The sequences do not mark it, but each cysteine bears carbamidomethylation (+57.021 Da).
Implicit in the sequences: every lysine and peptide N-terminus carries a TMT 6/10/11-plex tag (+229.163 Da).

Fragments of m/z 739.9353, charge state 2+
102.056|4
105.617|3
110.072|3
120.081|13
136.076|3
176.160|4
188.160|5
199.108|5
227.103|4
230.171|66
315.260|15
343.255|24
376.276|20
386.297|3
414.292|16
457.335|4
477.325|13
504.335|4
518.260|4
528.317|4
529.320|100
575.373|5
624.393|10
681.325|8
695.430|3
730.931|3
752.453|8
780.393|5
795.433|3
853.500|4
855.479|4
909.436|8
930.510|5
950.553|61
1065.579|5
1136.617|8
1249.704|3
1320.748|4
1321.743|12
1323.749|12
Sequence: LADPTGAFTK, probability 0.99
PTMs: only the fixed ones | Mass error: +1.0 ppm | Matched intensity: 78% | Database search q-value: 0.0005 | Source protein: Peroxiredoxin-5 (PRDX5, I3J024) | Termini: one end was not made by the enzyme | Order taken from the database: none
Peak labels:
102.056|4 [?]
105.617|3 [?]
110.072|3 [?]
120.081|13 [imm F]
136.076|3 [?]
176.160|4 [?]
188.160|5 [?]
199.108|5 [PT internal]
227.103|4 [?]
230.171|66 [whole tag]
315.260|15 [a1]
343.255|24 [b1]
376.276|20 [y1]
386.297|3 [a2]
414.292|16 [b2]
457.335|4 [?]
477.325|13 [y2]
504.335|4 [?]
518.260|4 [?]
528.317|4 [?]
529.320|100 [b3]
575.373|5 [?]
624.393|10 [y3]
681.325|8 [?]
695.430|3 [y4]
730.931|3 [p-H2O++]
752.453|8 [y5]
780.393|5 [?]
795.433|3 [?]
853.500|4 [y6]
855.479|4 [b7]
909.436|8 [?]
930.510|5 [?]
950.553|61 [y7]
1065.579|5 [y8]
1136.617|8 [y9]
1249.704|3 [?]
1320.748|4 [?]
1321.743|12 [?]
1323.749|12 [?]

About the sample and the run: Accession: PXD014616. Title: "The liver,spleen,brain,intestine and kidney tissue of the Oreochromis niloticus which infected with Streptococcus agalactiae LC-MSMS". Species of origin: Oreochromis niloticus niloticus. The sample: fraction: 5. Peptides were produced with trypsin as the protease. MS instrument: Q Exactive | fragmentation: HCD.